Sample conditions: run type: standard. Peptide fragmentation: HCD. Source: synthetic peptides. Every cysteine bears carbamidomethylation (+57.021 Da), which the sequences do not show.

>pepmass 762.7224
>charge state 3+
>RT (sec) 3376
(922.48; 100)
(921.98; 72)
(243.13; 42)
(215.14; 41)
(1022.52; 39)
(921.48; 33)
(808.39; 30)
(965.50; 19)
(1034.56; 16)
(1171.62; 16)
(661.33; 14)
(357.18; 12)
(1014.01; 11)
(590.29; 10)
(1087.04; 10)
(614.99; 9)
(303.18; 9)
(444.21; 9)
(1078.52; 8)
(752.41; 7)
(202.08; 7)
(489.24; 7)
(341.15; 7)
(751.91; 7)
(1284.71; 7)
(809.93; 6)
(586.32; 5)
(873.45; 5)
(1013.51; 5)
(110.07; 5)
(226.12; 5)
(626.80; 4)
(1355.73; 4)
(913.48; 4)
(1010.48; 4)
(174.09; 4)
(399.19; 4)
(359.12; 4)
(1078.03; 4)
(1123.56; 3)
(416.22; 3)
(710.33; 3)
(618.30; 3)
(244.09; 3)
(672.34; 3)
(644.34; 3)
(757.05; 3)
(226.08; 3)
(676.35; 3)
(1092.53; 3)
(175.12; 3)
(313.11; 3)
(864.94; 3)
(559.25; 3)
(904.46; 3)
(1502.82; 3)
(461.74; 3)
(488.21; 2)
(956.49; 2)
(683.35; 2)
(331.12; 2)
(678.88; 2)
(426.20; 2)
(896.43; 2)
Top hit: IENSPQDFALHIIFATGEQR, confident
PTMs: none; Formula: C102H156N28O32; Explained intensity: 91%; Measured neutral mass: 2285.145 Da; Order taken from the database: Q6-D7, F8-A9, G17-E18
Fragment matches: imm(H) = 110.07, NS-CO internal = 174.09, y1 = 175.12, NS internal = 202.08, a2 = 215.14, EN-H2O internal = 226.08, PQ internal = 226.12, b2 = 243.13, EN internal = 244.09, y2 = 303.18, ENS-H2O internal = 313.11, ENS internal = 331.12, PQD internal = 341.15, b3 = 357.18, a4 = 416.22, b4-H2O = 426.20, b4 = 444.21, PQDF internal = 488.21, y4 = 489.24, PQDFA internal = 559.25, y10 2+ = 586.32, y5 = 590.29, b11-NH3 2+ = 618.30, b11 2+ = 626.80, y6 = 661.33, b12 2+ = 683.35, y13 2+ = 751.91, y13 2+ M+1 = 752.41, p-NH3 3+ = 757.05, y7 = 808.39, y15-NH3 2+ = 864.94, y15 2+ = 873.45, y8-NH3 = 904.46, y8 = 921.48, y16 2+ = 921.98, y16 2+ M+1 = 922.48, y17-H2O 2+ = 956.49, y17 2+ = 965.50, y18-H2O 2+ = 1013.51, y18-NH3 2+ = 1014.01, y18 2+ = 1022.52, y9 = 1034.56, y19-H2O 2+ = 1078.03, y19-NH3 2+ = 1078.52, y19 2+ = 1087.04, y10 = 1171.62, y11 = 1284.71, y13 = 1502.82